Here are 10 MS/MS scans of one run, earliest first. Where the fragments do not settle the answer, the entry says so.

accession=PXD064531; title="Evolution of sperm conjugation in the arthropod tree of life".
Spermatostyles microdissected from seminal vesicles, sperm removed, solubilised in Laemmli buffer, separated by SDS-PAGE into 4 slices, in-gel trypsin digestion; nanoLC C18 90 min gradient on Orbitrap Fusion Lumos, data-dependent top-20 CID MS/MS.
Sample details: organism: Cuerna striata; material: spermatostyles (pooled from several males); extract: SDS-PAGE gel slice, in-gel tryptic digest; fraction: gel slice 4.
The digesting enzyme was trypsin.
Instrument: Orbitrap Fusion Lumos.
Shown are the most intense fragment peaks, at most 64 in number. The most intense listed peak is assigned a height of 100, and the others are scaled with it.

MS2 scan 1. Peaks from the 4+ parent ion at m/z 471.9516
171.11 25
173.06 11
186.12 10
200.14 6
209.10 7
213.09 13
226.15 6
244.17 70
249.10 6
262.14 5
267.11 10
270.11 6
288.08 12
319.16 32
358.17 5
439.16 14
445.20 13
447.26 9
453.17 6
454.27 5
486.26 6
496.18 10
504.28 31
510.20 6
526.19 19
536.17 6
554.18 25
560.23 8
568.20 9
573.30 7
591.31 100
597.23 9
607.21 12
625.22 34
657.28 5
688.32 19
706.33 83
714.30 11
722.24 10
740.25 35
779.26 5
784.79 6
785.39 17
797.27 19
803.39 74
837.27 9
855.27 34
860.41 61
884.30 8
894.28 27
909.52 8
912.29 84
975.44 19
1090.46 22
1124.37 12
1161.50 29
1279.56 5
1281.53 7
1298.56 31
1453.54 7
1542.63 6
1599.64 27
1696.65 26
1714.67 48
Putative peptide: unknown

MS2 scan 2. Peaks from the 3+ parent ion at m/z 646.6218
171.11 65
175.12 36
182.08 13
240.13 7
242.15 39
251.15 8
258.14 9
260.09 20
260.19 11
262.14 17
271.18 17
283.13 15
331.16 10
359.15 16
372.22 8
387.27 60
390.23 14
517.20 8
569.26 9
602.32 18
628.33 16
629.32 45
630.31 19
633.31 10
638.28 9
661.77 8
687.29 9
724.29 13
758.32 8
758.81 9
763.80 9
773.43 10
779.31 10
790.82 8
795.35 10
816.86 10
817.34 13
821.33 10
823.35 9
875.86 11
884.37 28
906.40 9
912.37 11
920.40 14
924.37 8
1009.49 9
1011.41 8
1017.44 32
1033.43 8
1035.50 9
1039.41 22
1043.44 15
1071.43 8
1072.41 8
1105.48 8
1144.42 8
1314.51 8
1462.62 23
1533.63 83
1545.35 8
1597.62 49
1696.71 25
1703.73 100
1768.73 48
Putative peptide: AVAVAGM[Oxidation]GPEPGDDQDKDK and a sodium ion in place of a proton (+21.982 Da), position not fixed by the fragments
Posterior probability: 0.90
Marked peaks:
171.11 65 b2
175.12 36 ?
182.08 13 ?
240.13 7 ?
242.15 39 b3
251.15 8 ?
258.14 9 ?
260.09 20 ?
260.19 11 ?
262.14 17 y2
271.18 17 ?
283.13 15 ?
331.16 10 ?
359.15 16 int(DKD)
372.22 8 y3-H2O
387.27 60 ?
390.23 14 y3
517.20 8 ?
569.26 9 ?
602.32 18 ?
628.33 16 ?
629.32 45 ?
630.31 19 ?
633.31 10 y5
638.28 9 ?
661.77 8 y12^2+
687.29 9 ?
724.29 13 ?
758.32 8 ?
758.81 9 ?
763.80 9 y14^2+
773.43 10 ?
779.31 10 ?
790.82 8 y15-NH3^2+
795.35 10 ?
816.86 10 ?
817.34 13 ?
821.33 10 ?
823.35 9 ?
875.86 11 y17-NH3^2+
884.37 28 y17^2+
906.40 9 ?
912.37 11 ?
920.40 14 y8
924.37 8 ?
1009.49 9 ?
1011.41 8 ?
1017.44 32 y9
1033.43 8 ?
1035.50 9 ?
1039.41 22 ?
1043.44 15 ?
1071.43 8 ?
1072.41 8 ?
1105.48 8 ?
1144.42 8 ?
1314.51 8 ?
1462.62 23 ?
1533.63 83 y15-CH4SO
1545.35 8 ?
1597.62 49 y15
1696.71 25 y16
1703.73 100 y17-CH4SO
1768.73 48 ?

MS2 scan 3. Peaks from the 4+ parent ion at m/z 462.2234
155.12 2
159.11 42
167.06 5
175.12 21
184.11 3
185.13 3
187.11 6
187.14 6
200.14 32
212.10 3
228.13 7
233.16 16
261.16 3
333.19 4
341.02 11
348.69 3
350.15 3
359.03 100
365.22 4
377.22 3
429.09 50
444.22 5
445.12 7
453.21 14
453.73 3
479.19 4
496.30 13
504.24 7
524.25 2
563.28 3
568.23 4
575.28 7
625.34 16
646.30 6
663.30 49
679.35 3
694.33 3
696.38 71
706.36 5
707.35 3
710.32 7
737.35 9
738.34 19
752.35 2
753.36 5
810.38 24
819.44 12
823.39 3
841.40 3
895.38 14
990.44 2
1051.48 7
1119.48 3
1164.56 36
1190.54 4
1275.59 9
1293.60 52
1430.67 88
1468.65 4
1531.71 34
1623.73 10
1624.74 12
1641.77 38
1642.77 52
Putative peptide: SVQTHELRPTEDYDR
Posterior probability: 0.99
Mods: none | Cleavages seen: 10 of 14 | Specificity: one end was not made by the enzyme
Marked peaks:
155.12 2 ?
159.11 42 a2
167.06 5 ?
175.12 21 y1
184.11 3 ?
185.13 3 ?
187.11 6 b2
187.14 6 ?
200.14 32 int(VQ-CO)
212.10 3 ?
228.13 7 int(VQ)
233.16 16 ?
261.16 3 ?
333.19 4 ?
341.02 11 ?
348.69 3 ?
350.15 3 ?
359.03 100 ?
365.22 4 ?
377.22 3 ?
429.09 50 ?
444.22 5 ?
445.12 7 ?
453.21 14 y3
453.73 3 ?
479.19 4 ?
496.30 13 ?
504.24 7 ?
524.25 2 ?
563.28 3 ?
568.23 4 y4
575.28 7 ?
625.34 16 ?
646.30 6 ?
663.30 49 ?
679.35 3 ?
694.33 3 ?
696.38 71 ?
706.36 5 ?
707.35 3 ?
710.32 7 ?
737.35 9 ?
738.34 19 ?
752.35 2 ?
753.36 5 ?
810.38 24 ?
819.44 12 ?
823.39 3 ?
841.40 3 ?
895.38 14 y7
990.44 2 ?
1051.48 7 y8
1119.48 3 ?
1164.56 36 y9
1190.54 4 ?
1275.59 9 y10-H2O
1293.60 52 y10
1430.67 88 y11
1468.65 4 ?
1531.71 34 y12
1623.73 10 ?
1624.74 12 ?
1641.77 38 y13-H2O
1642.77 52 y13-H2O isotope

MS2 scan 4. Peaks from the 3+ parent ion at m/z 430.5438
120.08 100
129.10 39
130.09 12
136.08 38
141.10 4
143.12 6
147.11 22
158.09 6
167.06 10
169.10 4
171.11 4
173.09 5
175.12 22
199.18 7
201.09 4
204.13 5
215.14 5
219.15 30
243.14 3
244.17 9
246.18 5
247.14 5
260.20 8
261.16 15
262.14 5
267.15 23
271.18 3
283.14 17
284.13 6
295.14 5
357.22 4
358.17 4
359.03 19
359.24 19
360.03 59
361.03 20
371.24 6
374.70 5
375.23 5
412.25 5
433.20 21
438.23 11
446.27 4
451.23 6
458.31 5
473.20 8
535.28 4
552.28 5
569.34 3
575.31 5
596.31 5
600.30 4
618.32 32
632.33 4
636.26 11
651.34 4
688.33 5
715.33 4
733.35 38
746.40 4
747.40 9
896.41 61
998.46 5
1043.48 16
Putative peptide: VFFYDK[Carbamidomethyl]GDGGK
Posterior probability: 0.65
Lower-ranked matches: VFFYDKGD[Carbamidomethyl]GGK 0.05; none of these 0.30
Marked peaks (top candidate):
120.08 100 imm(F)
129.10 39 y1-H2O
130.09 12 y1-NH3
136.08 38 imm(Y)
141.10 4 ?
143.12 6 ?
147.11 22 y1
158.09 6 ?
167.06 10 ?
169.10 4 ?
171.11 4 ?
173.09 5 ?
175.12 22 ?
199.18 7 ?
201.09 4 ?
204.13 5 y2
215.14 5 ?
219.15 30 a2
243.14 3 ?
244.17 9 ?
246.18 5 ?
247.14 5 b2
260.20 8 ?
261.16 15 y3
262.14 5 ?
267.15 23 int(FF-CO)
271.18 3 ?
283.14 17 ?
284.13 6 ?
295.14 5 int(FF)
357.22 4 ?
358.17 4 y4-H2O
359.03 19 ?
359.24 19 ?
360.03 59 ?
361.03 20 ?
371.24 6 ?
374.70 5 ?
375.23 5 ?
412.25 5 ?
433.20 21 y5
438.23 11 ?
446.27 4 ?
451.23 6 ?
458.31 5 ?
473.20 8 int(DK[Carbamidomethyl]GD)
535.28 4 ?
552.28 5 ?
569.34 3 ?
575.31 5 ?
596.31 5 ?
600.30 4 y6-H2O
618.32 32 y6
632.33 4 ?
636.26 11 ?
651.34 4 ?
688.33 5 ?
715.33 4 y7-H2O
733.35 38 y7
746.40 4 ?
747.40 9 ?
896.41 61 y8
998.46 5 ?
1043.48 16 y9

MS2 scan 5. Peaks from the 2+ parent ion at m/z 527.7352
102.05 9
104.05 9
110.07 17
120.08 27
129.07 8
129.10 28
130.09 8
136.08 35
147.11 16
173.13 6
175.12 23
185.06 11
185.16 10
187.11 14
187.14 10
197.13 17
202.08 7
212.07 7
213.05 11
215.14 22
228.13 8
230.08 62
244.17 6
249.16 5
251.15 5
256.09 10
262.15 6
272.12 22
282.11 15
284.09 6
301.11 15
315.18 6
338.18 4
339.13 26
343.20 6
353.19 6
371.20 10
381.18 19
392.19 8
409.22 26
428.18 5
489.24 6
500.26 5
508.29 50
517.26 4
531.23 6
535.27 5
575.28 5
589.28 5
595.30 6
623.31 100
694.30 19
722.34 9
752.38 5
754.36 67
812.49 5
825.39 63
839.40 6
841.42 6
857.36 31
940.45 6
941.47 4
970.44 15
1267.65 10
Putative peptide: DNAMDVFSR
Posterior probability: 0.75
Lower-ranked matches: none of these 0.25
Marked peaks:
102.05 9 ?
104.05 9 imm(M)
110.07 17 ?
120.08 27 imm(F)
129.07 8 ?
129.10 28 ?
130.09 8 ?
136.08 35 ?
147.11 16 ?
173.13 6 ?
175.12 23 y1
185.06 11 ?
185.16 10 ?
187.11 14 ?
187.14 10 ?
197.13 17 ?
202.08 7 a2
212.07 7 b2-H2O
213.05 11 b2-NH3
215.14 22 ?
228.13 8 ?
230.08 62 b2
244.17 6 ?
249.16 5 ?
251.15 5 ?
256.09 10 ?
262.15 6 y2
272.12 22 ?
282.11 15 ?
284.09 6 b3-NH3
301.11 15 b3
315.18 6 ?
338.18 4 ?
339.13 26 ?
343.20 6 ?
353.19 6 ?
371.20 10 ?
381.18 19 ?
392.19 8 y3-NH3
409.22 26 y3
428.18 5 ?
489.24 6 ?
500.26 5 ?
508.29 50 y4
517.26 4 ?
531.23 6 ?
535.27 5 ?
575.28 5 ?
589.28 5 ?
595.30 6 ?
623.31 100 y5
694.30 19 ?
722.34 9 ?
752.38 5 ?
754.36 67 y6
812.49 5 ?
825.39 63 y7
839.40 6 ?
841.42 6 ?
857.36 31 ?
940.45 6 ?
941.47 4 ?
970.44 15 ?
1267.65 10 ?

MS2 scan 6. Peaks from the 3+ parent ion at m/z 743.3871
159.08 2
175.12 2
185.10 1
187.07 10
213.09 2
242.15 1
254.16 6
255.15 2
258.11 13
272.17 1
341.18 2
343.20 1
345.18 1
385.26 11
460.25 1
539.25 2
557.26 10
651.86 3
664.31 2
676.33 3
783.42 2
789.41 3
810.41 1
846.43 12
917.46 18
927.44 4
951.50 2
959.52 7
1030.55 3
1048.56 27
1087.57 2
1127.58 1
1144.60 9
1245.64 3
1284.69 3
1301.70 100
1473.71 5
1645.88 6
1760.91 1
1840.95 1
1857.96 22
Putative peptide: no confident match

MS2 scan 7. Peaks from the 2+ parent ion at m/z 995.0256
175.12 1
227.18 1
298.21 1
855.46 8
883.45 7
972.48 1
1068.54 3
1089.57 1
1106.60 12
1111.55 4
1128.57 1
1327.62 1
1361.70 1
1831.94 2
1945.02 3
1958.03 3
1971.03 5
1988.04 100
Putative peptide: LLAAYLSEPPPQSPTVAGR with a sodium ion in place of a proton (+21.982 Da) (unlocalised)
Posterior probability: 0.40
Lower-ranked matches: none of these 0.60
Marked peaks:
175.12 1 y1
227.18 1 b2
298.21 1 b3
855.46 8 a8
883.45 7 b8
972.48 1 ?
1068.54 3 ?
1089.57 1 y11-NH3
1106.60 12 y11
1111.55 4 ?
1128.57 1 ?
1327.62 1 y13-NH3
1361.70 1 ?
1831.94 2 ?
1945.02 3 ?
1958.03 3 ?
1971.03 5 ?
1988.04 100 ?

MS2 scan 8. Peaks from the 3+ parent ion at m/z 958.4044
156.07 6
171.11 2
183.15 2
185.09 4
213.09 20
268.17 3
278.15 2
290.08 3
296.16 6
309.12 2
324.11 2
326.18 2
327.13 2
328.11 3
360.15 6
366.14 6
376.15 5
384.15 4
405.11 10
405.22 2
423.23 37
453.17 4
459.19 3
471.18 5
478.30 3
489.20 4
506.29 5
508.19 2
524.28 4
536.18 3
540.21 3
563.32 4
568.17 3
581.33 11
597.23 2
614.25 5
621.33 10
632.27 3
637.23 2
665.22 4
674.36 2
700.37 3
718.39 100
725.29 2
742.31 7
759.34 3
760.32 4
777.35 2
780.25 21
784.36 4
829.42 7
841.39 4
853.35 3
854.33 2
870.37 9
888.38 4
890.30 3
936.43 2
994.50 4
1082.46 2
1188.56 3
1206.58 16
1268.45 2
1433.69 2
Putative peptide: QGGTGSSGQQPDYC[Carbamidomethyl]EDPDFEPPTPLGH
Posterior probability: 0.90
Mods: carbamidomethylation on C14 | Cleavages seen: 10 of 26 | Specificity: one end was not made by the enzyme
Marked peaks:
156.07 6 ?
171.11 2 int(LG)
183.15 2 ?
185.09 4 int(PD-CO)
213.09 20 int(PD)
268.17 3 int(PLG)
278.15 2 int(PPT-H2O)
290.08 3 int(C[Carbamidomethyl]E)
296.16 6 int(PPT)
309.12 2 ?
324.11 2 ?
326.18 2 y3
327.13 2 b4-NH3
328.11 3 int(DPD)
360.15 6 int(PDF)
366.14 6 ?
376.15 5 int(PDY)
384.15 4 b5-NH3
405.11 10 int(C[Carbamidomethyl]ED)
405.22 2 ?
423.23 37 y4
453.17 4 ?
459.19 3 ?
471.18 5 b6-NH3
478.30 3 ?
489.20 4 int(PDFE)
506.29 5 ?
508.19 2 ?
524.28 4 y5
536.18 3 int(PDYC[Carbamidomethyl])
540.21 3 ?
563.32 4 int(PPTPLG)
568.17 3 int(DYC[Carbamidomethyl]E)
581.33 11 ?
597.23 2 ?
614.25 5 b8-H2O
621.33 10 y6
632.27 3 b8
637.23 2 ?
665.22 4 int(PDYC[Carbamidomethyl]E)
674.36 2 ?
700.37 3 y7-H2O
718.39 100 y7
725.29 2 ?
742.31 7 b9-H2O
759.34 3 ?
760.32 4 b9
777.35 2 ?
780.25 21 int(PDYC[Carbamidomethyl]ED)
784.36 4 ?
829.42 7 y8-H2O
841.39 4 ?
853.35 3 ?
854.33 2 ?
870.37 9 b10-H2O
888.38 4 b10
890.30 3 ?
936.43 2 ?
994.50 4 y9
1082.46 2 b12-H2O
1188.56 3 y11-H2O
1206.58 16 y11
1268.45 2 ?
1433.69 2 ?

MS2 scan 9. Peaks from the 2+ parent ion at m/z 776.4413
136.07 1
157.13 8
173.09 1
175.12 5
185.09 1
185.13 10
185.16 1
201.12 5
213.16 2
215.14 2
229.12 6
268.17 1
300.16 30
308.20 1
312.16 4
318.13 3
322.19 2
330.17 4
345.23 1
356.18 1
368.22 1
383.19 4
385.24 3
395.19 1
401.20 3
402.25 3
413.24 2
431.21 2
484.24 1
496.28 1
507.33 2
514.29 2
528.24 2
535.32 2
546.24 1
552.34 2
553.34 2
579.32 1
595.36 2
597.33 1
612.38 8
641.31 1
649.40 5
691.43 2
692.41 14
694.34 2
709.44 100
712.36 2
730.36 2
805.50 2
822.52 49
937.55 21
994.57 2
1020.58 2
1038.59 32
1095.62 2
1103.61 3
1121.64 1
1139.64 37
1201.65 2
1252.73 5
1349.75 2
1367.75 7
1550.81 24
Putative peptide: ALDLTTDLPPLGGIR
Posterior probability: 0.75
Lower-ranked matches: none of these 0.25
Marked peaks:
136.07 1 ?
157.13 8 a2
173.09 1 ?
175.12 5 y1
185.09 1 ?
185.13 10 b2
185.16 1 ?
201.12 5 int(LD-CO)
213.16 2 ?
215.14 2 int(LT)
229.12 6 int(LD)
268.17 1 int(PLG)
300.16 30 b3
308.20 1 int(LPP)
312.16 4 int(DLT-H2O)
318.13 3 int(TTD)
322.19 2 ?
330.17 4 int(DLT)
345.23 1 y3
356.18 1 ?
368.22 1 ?
383.19 4 ?
385.24 3 a4
395.19 1 ?
401.20 3 ?
402.25 3 y4
413.24 2 b4
431.21 2 int(DLTT)
484.24 1 ?
496.28 1 b5-H2O
507.33 2 ?
514.29 2 b5
528.24 2 ?
535.32 2 int(PPLGGI)
546.24 1 ?
552.34 2 ?
553.34 2 ?
579.32 1 ?
595.36 2 y6-NH3
597.33 1 b6-H2O
612.38 8 y6
641.31 1 ?
649.40 5 ?
691.43 2 ?
692.41 14 y7-NH3
694.34 2 ?
709.44 100 y7
712.36 2 b7-H2O
730.36 2 b7
805.50 2 y8-NH3
822.52 49 y8
937.55 21 y9
994.57 2 ?
1020.58 2 y10-H2O
1038.59 32 y10
1095.62 2 ?
1103.61 3 ?
1121.64 1 y11-H2O
1139.64 37 y11
1201.65 2 ?
1252.73 5 y12
1349.75 2 y13-H2O
1367.75 7 y13
1550.81 24 ?

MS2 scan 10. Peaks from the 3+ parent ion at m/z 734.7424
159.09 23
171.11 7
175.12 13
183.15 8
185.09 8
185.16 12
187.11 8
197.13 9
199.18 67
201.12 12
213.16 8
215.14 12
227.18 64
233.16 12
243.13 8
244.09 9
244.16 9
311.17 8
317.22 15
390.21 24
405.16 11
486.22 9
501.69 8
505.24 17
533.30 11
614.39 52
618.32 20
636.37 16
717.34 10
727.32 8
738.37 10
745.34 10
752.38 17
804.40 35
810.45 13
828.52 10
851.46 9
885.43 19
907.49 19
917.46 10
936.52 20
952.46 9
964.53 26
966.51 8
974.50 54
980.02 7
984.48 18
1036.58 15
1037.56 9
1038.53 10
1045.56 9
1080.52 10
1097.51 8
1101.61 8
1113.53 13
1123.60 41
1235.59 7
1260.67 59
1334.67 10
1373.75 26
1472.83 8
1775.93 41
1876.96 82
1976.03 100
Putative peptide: ILVTSTDVIHSWTIPSIGIK with a sodium ion in place of a proton (+21.982 Da); the site is not settled
Posterior probability: 0.90
Marked peaks:
159.09 23 imm(W)
171.11 7 int(IG)
175.12 13 ?
183.15 8 ?
185.09 8 int(PS)
185.16 12 int(LV-CO)
187.11 8 ?
197.13 9 int(TI-H2O)
199.18 67 a2
201.12 12 int(VT)
213.16 8 int(LV)
215.14 12 int(TI)
227.18 64 b2
233.16 12 ?
243.13 8 ?
244.09 9 ?
244.16 9 ?
311.17 8 ?
317.22 15 y3
390.21 24 ?
405.16 11 ?
486.22 9 ?
501.69 8 ?
505.24 17 ?
533.30 11 ?
614.39 52 y6
618.32 20 ?
636.37 16 ?
717.34 10 ?
727.32 8 ?
738.37 10 b13^2+
745.34 10 ?
752.38 17 b7
804.40 35 ?
810.45 13 ?
828.52 10 y8
851.46 9 b8
885.43 19 ?
907.49 19 ?
917.46 10 ?
936.52 20 ?
952.46 9 ?
964.53 26 b9
966.51 8 ?
974.50 54 ?
980.02 7 y18-NH3^2+
984.48 18 ?
1036.58 15 ?
1037.56 9 ?
1038.53 10 ?
1045.56 9 ?
1080.52 10 ?
1097.51 8 ?
1101.61 8 b10
1113.53 13 ?
1123.60 41 ?
1235.59 7 ?
1260.67 59 ?
1334.67 10 ?
1373.75 26 ?
1472.83 8 ?
1775.93 41 y16
1876.96 82 y17
1976.03 100 y18